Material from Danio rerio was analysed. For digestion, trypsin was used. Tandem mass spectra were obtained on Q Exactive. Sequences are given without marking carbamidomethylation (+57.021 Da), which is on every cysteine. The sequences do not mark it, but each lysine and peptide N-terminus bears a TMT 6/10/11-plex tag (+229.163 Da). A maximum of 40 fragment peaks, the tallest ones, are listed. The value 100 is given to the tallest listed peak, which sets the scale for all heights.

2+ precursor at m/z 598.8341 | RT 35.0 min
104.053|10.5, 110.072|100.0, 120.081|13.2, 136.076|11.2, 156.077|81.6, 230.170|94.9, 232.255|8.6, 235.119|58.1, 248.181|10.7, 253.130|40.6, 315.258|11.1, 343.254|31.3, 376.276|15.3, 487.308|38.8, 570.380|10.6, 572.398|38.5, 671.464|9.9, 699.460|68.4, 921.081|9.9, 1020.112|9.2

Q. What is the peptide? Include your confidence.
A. LSGIVMNPH (confident, 99%)

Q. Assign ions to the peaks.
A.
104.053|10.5 [immonium M], 110.072|100.0 [immonium H], 120.081|13.2 [unknown], 136.076|11.2 [unknown], 156.077|81.6 [y1], 230.170|94.9 [cleaved tag], 232.255|8.6 [unknown], 235.119|58.1 [y2-H2O], 248.181|10.7 [unknown], 253.130|40.6 [y2], 315.258|11.1 [a1], 343.254|31.3 [b1], 376.276|15.3 [unknown], 487.308|38.8 [b3], 570.380|10.6 [unknown], 572.398|38.5 [unknown], 671.464|9.9 [a5], 699.460|68.4 [b5], 921.081|9.9 [unknown], 1020.112|9.2 [unknown]

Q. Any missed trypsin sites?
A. There are none.